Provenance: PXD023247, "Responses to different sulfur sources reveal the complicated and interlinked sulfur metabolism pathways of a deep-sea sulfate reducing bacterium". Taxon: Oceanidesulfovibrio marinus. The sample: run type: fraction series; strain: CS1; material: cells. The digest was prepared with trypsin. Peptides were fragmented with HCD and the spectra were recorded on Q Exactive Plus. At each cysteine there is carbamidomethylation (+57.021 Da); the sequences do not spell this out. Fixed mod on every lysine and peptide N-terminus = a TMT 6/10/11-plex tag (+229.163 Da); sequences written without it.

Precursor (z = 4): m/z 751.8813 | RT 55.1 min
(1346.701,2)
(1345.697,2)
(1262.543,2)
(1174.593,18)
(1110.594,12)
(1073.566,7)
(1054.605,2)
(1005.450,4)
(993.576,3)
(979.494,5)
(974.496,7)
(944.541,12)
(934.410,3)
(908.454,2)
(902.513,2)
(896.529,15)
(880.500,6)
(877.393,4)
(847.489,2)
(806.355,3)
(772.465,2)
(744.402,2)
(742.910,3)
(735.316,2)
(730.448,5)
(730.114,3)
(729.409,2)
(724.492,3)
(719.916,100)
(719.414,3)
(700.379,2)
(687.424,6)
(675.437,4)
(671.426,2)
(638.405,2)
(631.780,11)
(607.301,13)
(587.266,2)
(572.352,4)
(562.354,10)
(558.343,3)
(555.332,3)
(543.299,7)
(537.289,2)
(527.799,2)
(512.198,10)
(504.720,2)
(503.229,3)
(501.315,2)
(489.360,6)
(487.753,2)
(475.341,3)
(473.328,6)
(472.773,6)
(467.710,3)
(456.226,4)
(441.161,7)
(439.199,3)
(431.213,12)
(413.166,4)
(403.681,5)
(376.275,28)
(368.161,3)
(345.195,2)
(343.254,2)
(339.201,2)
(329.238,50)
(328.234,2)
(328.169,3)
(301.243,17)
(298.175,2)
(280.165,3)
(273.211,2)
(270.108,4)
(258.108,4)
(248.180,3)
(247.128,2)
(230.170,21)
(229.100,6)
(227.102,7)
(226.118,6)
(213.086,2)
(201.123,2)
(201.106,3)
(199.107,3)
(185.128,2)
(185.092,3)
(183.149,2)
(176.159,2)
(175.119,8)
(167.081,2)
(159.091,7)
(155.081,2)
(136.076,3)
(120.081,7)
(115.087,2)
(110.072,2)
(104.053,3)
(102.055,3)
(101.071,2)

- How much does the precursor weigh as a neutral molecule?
  Applying (m/z − 1.00728) × 4 yields 3003.496 Da.

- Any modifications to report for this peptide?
  Yes, oxidation on M3.

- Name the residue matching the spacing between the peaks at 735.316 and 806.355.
  Gap of 71.039 observed, consistent with residue mass 71.037 for alanine (A).

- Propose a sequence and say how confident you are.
  DEM[Oxidation]NAAGAQEIVMPMVQPGDLWK (confidence 99%)

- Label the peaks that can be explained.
  101.071 is imm Q | 102.055 is imm E | 104.053 is imm M | 159.091 is imm W | 230.170 is tag ion | 345.195 is b1 | 376.275 is y1 | 456.226 is b2-H2O | 472.773 is y6(2+) | 527.799 is y7-H2O(2+) | 562.354 is y2 | 675.437 is y3 | 700.379 is y10(2+) | 735.316 is b4 | 806.355 is b5 | 847.489 is y5 | 877.393 is b6 | 934.410 is b7 | 944.541 is y6 | 1005.450 is b8 | 1262.543 is b10
Probably co-isolated: VPEILDWM[Oxidation]VR, 2+, precursor 751.92. Ions: 175.119 is y1 | 555.332 is b3 | 607.301 is y4 | 896.529 is b6 | 1174.593 is y9